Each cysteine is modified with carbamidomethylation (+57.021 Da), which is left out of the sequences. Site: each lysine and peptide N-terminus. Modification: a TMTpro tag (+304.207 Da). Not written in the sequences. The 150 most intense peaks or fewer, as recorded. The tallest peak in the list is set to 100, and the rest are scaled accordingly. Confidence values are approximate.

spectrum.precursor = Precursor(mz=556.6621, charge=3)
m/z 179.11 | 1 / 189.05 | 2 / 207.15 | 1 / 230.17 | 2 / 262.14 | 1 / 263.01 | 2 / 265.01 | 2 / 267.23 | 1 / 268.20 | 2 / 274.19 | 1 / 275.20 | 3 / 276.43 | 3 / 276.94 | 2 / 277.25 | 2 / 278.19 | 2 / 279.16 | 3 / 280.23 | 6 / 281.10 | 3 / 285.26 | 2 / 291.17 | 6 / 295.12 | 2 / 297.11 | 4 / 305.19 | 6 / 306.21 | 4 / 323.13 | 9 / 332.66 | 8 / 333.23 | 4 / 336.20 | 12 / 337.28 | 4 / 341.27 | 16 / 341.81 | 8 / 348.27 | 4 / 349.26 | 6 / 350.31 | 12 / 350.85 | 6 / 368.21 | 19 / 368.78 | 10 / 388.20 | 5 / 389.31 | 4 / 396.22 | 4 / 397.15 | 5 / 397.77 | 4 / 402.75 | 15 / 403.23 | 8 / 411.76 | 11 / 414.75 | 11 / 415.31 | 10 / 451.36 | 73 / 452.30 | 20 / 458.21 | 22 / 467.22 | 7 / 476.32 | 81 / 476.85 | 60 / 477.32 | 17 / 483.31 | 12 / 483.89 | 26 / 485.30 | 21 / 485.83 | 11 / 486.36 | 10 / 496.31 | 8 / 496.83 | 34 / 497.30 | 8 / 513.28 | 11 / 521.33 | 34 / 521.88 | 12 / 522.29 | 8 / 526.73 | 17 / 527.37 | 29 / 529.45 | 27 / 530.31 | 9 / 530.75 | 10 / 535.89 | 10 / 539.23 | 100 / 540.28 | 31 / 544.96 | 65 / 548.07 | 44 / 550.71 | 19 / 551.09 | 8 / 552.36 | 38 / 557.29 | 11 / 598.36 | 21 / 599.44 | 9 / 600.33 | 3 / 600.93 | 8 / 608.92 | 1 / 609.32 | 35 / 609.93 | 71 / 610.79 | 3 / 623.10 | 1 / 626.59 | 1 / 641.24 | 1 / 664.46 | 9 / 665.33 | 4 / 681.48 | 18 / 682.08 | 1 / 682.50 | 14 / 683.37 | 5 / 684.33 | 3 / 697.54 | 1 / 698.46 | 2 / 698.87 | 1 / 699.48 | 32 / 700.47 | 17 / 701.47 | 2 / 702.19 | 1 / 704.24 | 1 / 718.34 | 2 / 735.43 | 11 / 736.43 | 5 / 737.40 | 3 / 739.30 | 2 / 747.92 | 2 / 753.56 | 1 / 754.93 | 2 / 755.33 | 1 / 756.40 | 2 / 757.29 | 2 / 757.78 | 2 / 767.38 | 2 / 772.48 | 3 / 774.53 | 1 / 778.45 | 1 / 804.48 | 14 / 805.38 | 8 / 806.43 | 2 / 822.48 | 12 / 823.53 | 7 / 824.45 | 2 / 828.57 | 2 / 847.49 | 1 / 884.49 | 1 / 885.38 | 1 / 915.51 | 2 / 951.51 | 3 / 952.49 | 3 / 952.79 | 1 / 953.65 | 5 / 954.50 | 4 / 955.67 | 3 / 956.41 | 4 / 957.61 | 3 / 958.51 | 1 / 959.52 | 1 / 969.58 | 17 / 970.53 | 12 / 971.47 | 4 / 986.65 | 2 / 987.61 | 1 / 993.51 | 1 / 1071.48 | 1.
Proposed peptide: M[+15.9949]LVASFFTK [0.99]
Modified residues: oxidation on M1
Theoretical neutral mass: 1666.9613 Da
Matched intensity: 30%
Cleavages seen: 6 of 8
Protein match: Deoxyribodipyrimidine photolyase (KY5_4394c, A0A291QCQ9)
Protein's organism: Streptomyces formicae
Neutral mass: 1666.964 Da
Order taken from the database: M1-V3
Assigned peaks:
* 350.31 = y3++
* 368.21 = b4++
* 402.75 = b5-H2O++
* 411.76 = b5++
* 451.36 = y1
* 476.32 = b6-H2O++
* 485.30 = b6++
* 551.09 = precursor-H2O+++
* 552.36 = y2
* 609.32 = b8++ or y8++
* 664.46 = b3
* 665.33 = b3 isotope
* 681.48 = y3-H2O
* 699.48 = y3
* 700.47 = y3 isotope
* 735.43 = b4
* 736.43 = b4 isotope
* 804.48 = b5-H2O
* 805.38 = b5-H2O isotope
* 822.48 = b5
* 823.53 = b5 isotope
* 969.58 = b6
* 970.53 = b6 isotope

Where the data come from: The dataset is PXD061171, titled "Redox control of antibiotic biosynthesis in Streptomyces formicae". Origin (species): Streptomyces formicae. Sample details: material: whole-cell biomass; medium: SFM agar; time: 5 days growth. The proteins were cleaved with trypsin. Fragmentation was carried out by CID, with Orbitrap Eclipse as the instrument. Fragment m/z values are accurate only to about 0.5.